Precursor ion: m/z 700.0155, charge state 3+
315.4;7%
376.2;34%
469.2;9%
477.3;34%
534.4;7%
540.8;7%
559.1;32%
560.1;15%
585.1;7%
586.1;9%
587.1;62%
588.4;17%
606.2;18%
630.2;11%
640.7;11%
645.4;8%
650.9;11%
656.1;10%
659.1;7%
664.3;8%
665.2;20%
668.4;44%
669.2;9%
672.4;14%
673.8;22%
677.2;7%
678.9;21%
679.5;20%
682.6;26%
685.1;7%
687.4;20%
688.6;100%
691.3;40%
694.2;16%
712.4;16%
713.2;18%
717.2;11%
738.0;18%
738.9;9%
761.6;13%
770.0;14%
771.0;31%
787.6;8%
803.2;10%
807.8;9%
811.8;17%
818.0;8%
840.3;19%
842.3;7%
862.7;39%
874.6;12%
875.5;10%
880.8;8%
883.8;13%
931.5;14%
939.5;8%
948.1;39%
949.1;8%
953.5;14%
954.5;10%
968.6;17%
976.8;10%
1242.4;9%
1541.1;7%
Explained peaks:
y(5)+ 559.1
b(4)+ 712.4
b(5)+ 840.3
b(6)+ 953.5
b(6)++ 477.3
b(10)++ 713.2
b(13)++ 883.8
b(14)++ 948.1
b(15)++ 976.8
b(13)-H2O++ 874.6
y(6)-H2O+ or b(9)++ 656.1
y(5)+ isotope 560.1
b(6)+ isotope 954.5
Proposed sequence: (tmt)-QLQIQIDNQNDPEEGQ [0.90]
Chemical formula: C84[13C]4H141N24[15N]O34; Calculated monoisotopic mass: 2097.0177 Da; Matched intensity: 22%; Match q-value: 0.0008; Protein: G-protein coupled receptor-associated sorting protein 2 (Gprasp2, Q8BUY8); Location: 811-826; Order not shown by the fragments: Q1-I4, D7-N10, P12-E13

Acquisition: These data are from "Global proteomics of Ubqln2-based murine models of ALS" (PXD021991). The study covers Homo sapiens and Mus musculus. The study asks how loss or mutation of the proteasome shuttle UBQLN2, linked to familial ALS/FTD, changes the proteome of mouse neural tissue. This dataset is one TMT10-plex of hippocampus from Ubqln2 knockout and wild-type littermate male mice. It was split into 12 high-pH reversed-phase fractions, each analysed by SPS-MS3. Conditions of this sample: material: hippocampus; tmt channels: Ubqln2 knockout and wild type littermates mixed; method: TMT10-plex SPS-MS3, Orbitrap Fusion; fraction: 10. For digestion, trypsin was used. Tandem mass spectra were obtained by CID. Expect fragment mass errors of up to 0.5 m/z.